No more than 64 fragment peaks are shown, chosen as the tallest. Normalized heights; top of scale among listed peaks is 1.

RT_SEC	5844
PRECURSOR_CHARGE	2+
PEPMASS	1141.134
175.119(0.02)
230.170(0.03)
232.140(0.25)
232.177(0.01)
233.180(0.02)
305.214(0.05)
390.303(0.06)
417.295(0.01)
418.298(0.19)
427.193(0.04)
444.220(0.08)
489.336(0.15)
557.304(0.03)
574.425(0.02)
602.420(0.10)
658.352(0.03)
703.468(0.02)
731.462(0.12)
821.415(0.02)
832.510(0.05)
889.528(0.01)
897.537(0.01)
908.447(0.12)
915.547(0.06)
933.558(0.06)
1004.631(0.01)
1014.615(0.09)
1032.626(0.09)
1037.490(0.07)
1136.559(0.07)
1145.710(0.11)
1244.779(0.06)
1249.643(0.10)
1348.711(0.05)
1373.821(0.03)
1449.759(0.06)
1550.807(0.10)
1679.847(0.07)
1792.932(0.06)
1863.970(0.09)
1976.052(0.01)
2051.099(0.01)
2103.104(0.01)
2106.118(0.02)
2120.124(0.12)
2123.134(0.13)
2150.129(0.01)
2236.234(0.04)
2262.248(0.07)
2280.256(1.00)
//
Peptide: (+304.21)-LALETTVLVESYTLPDGR (99%)
PTMs: a TMTpro tag on the N-terminus
Chemical formula: C96[13C]7H170N22[15N]2O33
Bonds covered: 16 of 17
Source protein: Actin-related protein 2 (Actr2, Q5M7U6)
Location: 233-250
Observed mass: 2280.253 Da
Residues whose order the peaks leave open: P15-D16
Identified fragments: 175.119 (y1+), 232.140 (y2+), 305.214 (intact tag), 390.303 (a1+), 418.298 (b1+), 427.193 (y4-NH3+), 444.220 (y4+), 489.336 (b2+), 557.304 (y5+), 574.425 (a3+), 602.420 (b3+), 658.352 (y6+), 703.468 (a4+), 731.462 (b4+), 821.415 (y7+), 832.510 (b5+), 908.447 (y8+), 915.547 (b6-H2O+), 933.558 (b6+), 1004.631 (a7+), 1014.615 (b7-H2O+), 1032.626 (b7+), 1037.490 (y9+), 1136.559 (y10+), 1145.710 (b8+), 1244.779 (b9+), 1249.643 (y11+), 1348.711 (y12+), 1373.821 (b10+), 1449.759 (y13+), 1550.807 (y14+), 1679.847 (y15+), 1792.932 (y16+), 1863.970 (y17+)

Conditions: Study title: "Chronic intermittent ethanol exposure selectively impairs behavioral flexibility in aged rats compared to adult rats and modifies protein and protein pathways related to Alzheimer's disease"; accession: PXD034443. The sample comes from Rattus norvegicus. Experimental condition: material: hippocampus; time: aged (70 weeks old at start); tmt mix: ethanol gavage and water gavage rats; fraction: 3. The proteins were cleaved with trypsin. Source instrument: Q Exactive HF.